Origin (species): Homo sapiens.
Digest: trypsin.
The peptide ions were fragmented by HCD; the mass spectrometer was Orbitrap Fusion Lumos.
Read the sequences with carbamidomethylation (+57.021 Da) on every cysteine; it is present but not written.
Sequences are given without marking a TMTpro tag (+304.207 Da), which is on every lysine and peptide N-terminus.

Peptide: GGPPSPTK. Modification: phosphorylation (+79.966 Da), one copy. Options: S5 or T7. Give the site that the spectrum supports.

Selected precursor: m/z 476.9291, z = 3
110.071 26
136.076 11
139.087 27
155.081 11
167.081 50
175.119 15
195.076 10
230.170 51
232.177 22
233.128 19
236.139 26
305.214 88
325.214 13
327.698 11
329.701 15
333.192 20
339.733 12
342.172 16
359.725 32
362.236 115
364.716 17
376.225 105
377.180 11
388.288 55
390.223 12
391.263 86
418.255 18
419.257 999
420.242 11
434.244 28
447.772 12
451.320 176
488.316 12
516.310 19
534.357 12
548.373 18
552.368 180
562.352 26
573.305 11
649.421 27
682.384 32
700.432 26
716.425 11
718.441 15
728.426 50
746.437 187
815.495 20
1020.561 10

Take y3(2+) at 325.214, y2 at 552.368 and y3 at 649.421: this evidence fits S5 and not T7. GGPPS(ph)PTK, with S5 as the site.

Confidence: 99%
Annotated peaks: 451.320 y1, 552.368 y2, 649.421 y3, 325.214 y3(2+), 362.236 b1, 419.257 b2, 516.310 b3, 534.357 y2-H2O, 718.441 y4-H3PO4, 359.725 y4-H3PO4(2+), 815.495 y5-H3PO4, 682.384 b5-H3PO4, 391.263 a2, 488.316 a3, 155.081 internal GP, 305.214 whole tag